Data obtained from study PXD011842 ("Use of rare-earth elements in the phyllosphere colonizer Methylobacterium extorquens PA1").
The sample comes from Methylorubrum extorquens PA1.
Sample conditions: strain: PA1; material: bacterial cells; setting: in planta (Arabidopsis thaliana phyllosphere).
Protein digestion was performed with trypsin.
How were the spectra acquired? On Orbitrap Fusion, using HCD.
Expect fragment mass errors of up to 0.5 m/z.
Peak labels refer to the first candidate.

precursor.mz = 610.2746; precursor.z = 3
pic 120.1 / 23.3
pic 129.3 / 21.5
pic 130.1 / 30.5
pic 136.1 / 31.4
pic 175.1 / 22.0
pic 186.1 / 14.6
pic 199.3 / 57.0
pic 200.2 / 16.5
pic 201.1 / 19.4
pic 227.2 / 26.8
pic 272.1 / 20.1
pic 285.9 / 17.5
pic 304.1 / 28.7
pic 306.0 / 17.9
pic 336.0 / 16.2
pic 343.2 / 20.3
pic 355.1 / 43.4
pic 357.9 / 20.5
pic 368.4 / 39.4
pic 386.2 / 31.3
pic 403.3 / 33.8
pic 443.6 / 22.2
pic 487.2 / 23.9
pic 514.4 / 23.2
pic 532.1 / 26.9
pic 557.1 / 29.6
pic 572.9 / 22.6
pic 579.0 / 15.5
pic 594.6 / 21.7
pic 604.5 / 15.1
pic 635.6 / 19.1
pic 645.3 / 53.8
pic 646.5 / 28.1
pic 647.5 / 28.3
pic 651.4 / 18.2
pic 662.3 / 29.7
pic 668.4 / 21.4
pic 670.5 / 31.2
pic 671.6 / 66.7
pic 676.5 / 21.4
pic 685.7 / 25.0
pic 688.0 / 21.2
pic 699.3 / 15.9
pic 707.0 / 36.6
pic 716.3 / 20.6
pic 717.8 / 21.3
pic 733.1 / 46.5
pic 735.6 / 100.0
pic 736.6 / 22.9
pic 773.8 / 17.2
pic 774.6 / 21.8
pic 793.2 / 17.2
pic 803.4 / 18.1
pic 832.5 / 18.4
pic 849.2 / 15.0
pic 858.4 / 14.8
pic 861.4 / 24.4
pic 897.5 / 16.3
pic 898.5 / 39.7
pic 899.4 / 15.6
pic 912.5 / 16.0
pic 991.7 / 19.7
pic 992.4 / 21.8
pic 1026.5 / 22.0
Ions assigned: imm. F (120.1), y(1) (175.1), y(2) (304.1), y(3) (403.3), b(10)(2+) (557.1), precursor-H2O(3+) (604.5), y(11)(2+) (635.6), y(5) (645.3), y(12)(2+) (685.7), y(6)-NH3 (699.3), y(6) (716.3), y(7) (803.4), b(8) (897.5), b(9) (1026.5)
Shortlist:
- (pyro)-QAFETHAEESANQVER, 99%
Monoisotopic mass: 1827.8024 Da; Error: -0.2 ppm; Intensity explained: 20%; Cleavages seen: 9 of 15